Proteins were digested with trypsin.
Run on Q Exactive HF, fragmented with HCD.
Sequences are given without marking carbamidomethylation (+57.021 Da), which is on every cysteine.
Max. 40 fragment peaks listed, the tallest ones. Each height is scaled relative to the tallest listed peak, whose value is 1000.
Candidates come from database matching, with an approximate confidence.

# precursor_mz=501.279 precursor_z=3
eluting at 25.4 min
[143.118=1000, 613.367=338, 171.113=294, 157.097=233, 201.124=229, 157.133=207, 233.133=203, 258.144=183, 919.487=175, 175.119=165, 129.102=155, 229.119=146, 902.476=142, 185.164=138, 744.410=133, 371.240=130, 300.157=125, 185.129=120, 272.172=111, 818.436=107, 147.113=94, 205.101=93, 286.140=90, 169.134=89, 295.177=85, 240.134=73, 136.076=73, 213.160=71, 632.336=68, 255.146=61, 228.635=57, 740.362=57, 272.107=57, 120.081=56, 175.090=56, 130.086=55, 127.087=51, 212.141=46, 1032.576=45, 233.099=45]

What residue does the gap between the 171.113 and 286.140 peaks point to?
The gap comes to 115.027. The residue that fits is aspartate (D), residue mass 115.027.

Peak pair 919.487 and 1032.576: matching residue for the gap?
The two peaks differ by 113.089; this matches leucine or isoleucine (L/I), residue mass 113.084.

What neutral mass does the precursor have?
1500.815 Da, calculated as (m/z − 1.00728) × 3.

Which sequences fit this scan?
1. AVDIAITSVEEAKR - 99%

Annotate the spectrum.
143.118 a2, 157.133 IA-28 internal, 171.113 b2, 175.119 y1, 185.129 IA internal, 201.124 DI-28 internal, 229.119 DI internal, 258.144 a3, 286.140 b3, 300.157 DIA internal, 632.336 y5, 818.436 y7, 919.487 y8, 1032.576 y9

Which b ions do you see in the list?
b2 and b3.

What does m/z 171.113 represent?
It is b2 at m/z 171.113: the first 2 residues (AV), charge 1+.

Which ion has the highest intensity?
Ion: a2. m/z: 143.118. Corresponds to the first 2 residues (AV), charge 1+, minus CO.

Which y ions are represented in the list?
y1, y5, y7, y8 and y9.